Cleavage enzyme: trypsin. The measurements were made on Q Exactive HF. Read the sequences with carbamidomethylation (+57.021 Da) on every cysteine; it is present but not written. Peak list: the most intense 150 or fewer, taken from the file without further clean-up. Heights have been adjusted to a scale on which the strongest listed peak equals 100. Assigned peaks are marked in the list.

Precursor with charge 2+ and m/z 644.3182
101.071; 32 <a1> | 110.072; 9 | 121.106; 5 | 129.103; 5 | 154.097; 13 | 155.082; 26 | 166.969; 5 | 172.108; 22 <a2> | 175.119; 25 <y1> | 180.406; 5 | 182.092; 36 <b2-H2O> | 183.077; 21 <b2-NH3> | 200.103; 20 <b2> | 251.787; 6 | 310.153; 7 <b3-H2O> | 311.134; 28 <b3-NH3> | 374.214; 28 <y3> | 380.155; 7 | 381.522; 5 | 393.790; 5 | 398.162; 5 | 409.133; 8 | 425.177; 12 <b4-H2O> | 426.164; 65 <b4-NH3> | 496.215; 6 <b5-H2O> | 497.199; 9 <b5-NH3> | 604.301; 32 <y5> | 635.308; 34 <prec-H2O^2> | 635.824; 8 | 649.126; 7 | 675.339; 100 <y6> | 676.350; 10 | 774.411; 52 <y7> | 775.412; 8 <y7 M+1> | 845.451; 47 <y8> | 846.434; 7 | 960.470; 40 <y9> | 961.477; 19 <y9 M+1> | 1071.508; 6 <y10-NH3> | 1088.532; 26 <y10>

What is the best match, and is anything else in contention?
1. QAQDAVATEAQR - 0.99

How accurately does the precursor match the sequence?
By calculation the m/z is 644.3180, which means an error of +0.3 ppm.

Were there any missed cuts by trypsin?
The peptide contains none.